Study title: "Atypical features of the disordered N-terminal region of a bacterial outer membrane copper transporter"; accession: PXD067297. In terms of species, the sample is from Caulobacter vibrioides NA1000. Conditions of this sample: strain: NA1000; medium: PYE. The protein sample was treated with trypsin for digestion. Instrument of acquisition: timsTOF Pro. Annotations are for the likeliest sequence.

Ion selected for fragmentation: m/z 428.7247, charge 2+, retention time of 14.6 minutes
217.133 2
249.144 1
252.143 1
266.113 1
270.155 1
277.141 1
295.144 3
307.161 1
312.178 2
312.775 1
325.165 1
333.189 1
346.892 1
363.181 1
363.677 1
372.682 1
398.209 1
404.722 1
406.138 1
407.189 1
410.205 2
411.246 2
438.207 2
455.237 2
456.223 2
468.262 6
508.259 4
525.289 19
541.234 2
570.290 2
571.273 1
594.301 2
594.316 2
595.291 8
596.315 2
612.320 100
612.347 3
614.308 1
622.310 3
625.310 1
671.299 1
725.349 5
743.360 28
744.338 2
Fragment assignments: 312.178 (y2 +HR), 411.246 (y3 +V), 468.262 (y4 +G), 525.289 (y5 +G), 612.320 (y6 +S), 743.360 (y7 +M), 508.259 (y5-17), 595.291 (y6-17), 725.349 (y7-18), 363.181 (y7-18^2), 217.133 (a2)
Candidates, best first: {"LMSGGVHR": "confident, 99%"}
Theoretical neutral mass: 855.4385 Da; Bonds covered: 6 of 7; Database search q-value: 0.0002; Protein's organism: Caulobacter vibrioides; Residues whose order the peaks leave open: H7-R8